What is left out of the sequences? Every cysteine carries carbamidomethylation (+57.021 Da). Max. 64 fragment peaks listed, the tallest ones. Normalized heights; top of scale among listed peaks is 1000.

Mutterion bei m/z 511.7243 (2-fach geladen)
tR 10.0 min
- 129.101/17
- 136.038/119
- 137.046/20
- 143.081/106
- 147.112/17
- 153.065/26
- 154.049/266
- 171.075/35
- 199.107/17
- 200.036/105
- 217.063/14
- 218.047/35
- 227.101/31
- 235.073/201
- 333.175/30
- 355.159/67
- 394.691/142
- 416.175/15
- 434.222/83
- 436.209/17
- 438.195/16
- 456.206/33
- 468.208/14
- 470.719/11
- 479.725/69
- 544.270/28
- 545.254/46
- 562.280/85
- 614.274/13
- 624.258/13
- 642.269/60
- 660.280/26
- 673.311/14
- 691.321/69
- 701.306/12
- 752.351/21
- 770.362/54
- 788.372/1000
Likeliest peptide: SM[+15.9949]PEQTGEK
Probability correct: 99%
Theoretical neutral mass: 1021.4386 Da; Precursor error: -4.5 ppm; Backbone bonds with an ion: 7 of 8; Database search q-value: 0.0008; Taxon: Mus musculus; Measured neutral mass: 1021.434 Da; Order not shown by the fragments: G7-E8
Fragment ions:
| m/z | ion |
|---|---|
| 129.101 | y1-18 |
| 147.112 | y1 |
| 171.075 | b2-64 |
| 199.107 | int PE-28 |
| 217.063 | b2-18 |
| 227.101 | int PE |
| 235.073 | b2 |
| 333.175 | y3 |
| 355.159 | int PEQ |
| 394.691 | y7^2 |
| 416.175 | int EQTG |
| 434.222 | y4 |
| 436.209 | y8-64^2 |
| 456.206 | int PEQT |
| 468.208 | y8^2 |
| 479.725 | prec-64^2 |
| 544.270 | y5-18 |
| 545.254 | y5-17 |
| 562.280 | y5 |
| 642.269 | int PEQTGE |
| 673.311 | y6-18 |
| 691.321 | y6 |
| 770.362 | y7-18 |
| 788.372 | y7 |

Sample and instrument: Taxonomy: Mus musculus. Sample conditions: material: neutrophils; treatment: fMLP; bait GST-Rac1-G15A; extract: GST-Rac1-G15A pull-down, high-pH reversed-phase fractions. Proteins were cut into peptides with trypsin. The instrument in this experiment was Orbitrap Fusion Lumos; ions were fragmented by HCD.